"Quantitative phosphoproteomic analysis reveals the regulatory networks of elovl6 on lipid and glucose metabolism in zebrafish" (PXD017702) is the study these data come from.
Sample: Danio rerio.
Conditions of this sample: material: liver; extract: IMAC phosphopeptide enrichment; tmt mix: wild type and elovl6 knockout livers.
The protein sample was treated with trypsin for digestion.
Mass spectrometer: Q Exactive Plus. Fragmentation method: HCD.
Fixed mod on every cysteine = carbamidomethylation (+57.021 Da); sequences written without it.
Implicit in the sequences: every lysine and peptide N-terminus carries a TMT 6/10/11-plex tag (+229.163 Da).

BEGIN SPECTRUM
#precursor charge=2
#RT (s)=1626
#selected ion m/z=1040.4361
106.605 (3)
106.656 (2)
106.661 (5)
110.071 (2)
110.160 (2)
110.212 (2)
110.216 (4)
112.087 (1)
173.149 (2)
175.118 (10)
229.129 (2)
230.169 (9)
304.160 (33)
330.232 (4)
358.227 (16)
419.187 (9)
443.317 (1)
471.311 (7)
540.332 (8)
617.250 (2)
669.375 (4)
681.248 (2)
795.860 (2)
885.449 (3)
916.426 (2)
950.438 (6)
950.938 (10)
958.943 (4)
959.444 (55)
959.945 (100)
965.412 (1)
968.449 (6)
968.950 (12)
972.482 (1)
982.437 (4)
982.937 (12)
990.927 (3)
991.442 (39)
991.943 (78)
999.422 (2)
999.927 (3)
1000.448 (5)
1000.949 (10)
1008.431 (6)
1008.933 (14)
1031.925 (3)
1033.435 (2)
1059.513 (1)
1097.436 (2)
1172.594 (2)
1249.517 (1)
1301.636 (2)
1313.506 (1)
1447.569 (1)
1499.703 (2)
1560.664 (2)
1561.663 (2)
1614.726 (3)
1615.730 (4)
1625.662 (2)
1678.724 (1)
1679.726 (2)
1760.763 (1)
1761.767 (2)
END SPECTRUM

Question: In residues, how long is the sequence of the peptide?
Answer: 15 residues.

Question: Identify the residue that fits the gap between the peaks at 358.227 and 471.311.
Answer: Measured gap 113.084 versus residue mass 113.084: a match to leucine or isoleucine (L/I).

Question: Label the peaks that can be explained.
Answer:
112.09 immonium R-NH3
175.12 y1
230.17 cleaved tag
304.16 y2
330.23 a1
358.23 b1
419.19 y3
443.32 a2
471.31 b2
540.33 b3-H3PO4
617.25 y5-CH4SO
669.38 b4-H3PO4
681.25 y5
885.45 b6-H3PO4
965.41 b6-H2O
972.48 b7-H3PO4
991.44 p-H3PO4²⁺
991.94 p-H3PO4²⁺ isotope
1008.43 p-CH4SO²⁺
1008.93 p-CH4SO²⁺ isotope
1031.93 p-NH3²⁺
1033.44 y9-CH4SO
1059.51 b8-H3PO4
1097.44 y9
1172.59 b9-H3PO4
1249.52 y11-CH4SO
1301.64 b10-H3PO4
1313.51 y11
1678.72 b13-H3PO4
1679.73 b13-H3PO4 isotope

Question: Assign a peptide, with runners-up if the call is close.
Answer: {"QLS(ph)ESESSLEM(ox)DDER": "very strong, 99%"}

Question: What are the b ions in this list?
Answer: b1 and b2.